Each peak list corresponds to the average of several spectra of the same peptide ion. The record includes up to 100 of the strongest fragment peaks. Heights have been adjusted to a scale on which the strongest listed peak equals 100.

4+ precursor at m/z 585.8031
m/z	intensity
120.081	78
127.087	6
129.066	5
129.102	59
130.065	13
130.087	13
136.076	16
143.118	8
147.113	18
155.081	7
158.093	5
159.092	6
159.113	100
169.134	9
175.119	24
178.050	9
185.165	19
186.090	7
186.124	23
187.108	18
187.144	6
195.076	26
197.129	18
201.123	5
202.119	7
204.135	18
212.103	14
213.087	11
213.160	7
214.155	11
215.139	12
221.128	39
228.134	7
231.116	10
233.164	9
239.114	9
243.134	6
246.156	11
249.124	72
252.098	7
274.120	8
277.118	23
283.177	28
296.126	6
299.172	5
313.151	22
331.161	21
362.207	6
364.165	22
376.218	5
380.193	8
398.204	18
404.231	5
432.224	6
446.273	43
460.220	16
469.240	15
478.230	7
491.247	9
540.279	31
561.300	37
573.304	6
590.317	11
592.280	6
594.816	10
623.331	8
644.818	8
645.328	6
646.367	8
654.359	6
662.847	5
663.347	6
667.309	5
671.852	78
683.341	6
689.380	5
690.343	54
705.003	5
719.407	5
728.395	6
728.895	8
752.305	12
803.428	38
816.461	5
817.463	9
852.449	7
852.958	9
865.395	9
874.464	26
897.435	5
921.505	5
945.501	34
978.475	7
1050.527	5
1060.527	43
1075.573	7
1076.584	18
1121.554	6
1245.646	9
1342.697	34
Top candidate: IFM(ox)TQTFIPGKDAALEDSIAR - 0.99
Modifications: oxidation on M3
Molecular formula: C104H166N26O33S
Calculated mass: 2339.1831 Da
Annotation: 175.12 = y1, 246.16 = y2, 446.27 = y4, 561.30 = y5, 690.34 = y6, 803.43 = y7, 874.46 = y8, 945.50 = y9, 1060.53 = y10, 594.82 = y11++, 1245.65 = y12, 623.33 = y12++, 1342.70 = y13, 671.85 = y13++, 728.40 = y14++, 852.45 = y16++, 158.09 = y1-NH3, 662.85 = y13-H2O++, 573.30 = b5-CH4SO, 233.16 = a2, 283.18 = internal PGK, 313.15 = internal TQT-H2O, 331.16 = internal TQT, 362.21 = internal TFI, 398.20 = internal PGKD, 469.24 = internal PGKDA, 478.23 = internal TQTF, 540.28 = internal PGKDAA, 120.08 = F immonium, 663.35 = y13-H2O++ M+1, 728.90 = y14++ M+1, 852.96 = y16++ M+1

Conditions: organism=Escherichia coli. Fragmentation technique: HCD.